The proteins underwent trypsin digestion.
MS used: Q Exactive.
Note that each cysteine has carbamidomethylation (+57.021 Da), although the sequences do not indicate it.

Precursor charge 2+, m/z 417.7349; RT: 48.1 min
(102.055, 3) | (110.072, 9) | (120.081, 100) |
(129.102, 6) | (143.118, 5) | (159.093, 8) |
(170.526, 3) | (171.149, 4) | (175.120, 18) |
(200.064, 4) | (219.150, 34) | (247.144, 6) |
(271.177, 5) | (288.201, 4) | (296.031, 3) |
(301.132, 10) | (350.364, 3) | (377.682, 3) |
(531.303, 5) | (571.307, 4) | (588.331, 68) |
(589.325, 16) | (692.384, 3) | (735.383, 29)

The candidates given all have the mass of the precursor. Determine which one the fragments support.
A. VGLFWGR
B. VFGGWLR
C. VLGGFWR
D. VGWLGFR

Chosen: B (VFGGWLR).

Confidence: 99%
Labelled peaks: {"120.081": "imm. F", "159.093": "imm. W", "175.120": "y1", "219.150": "a2", "247.144": "b2", "271.177": "y2-NH3", "288.201": "y2", "301.132": "internal-GGW", "531.303": "y4", "571.307": "y5-NH3", "588.331": "y5", "735.383": "y6"}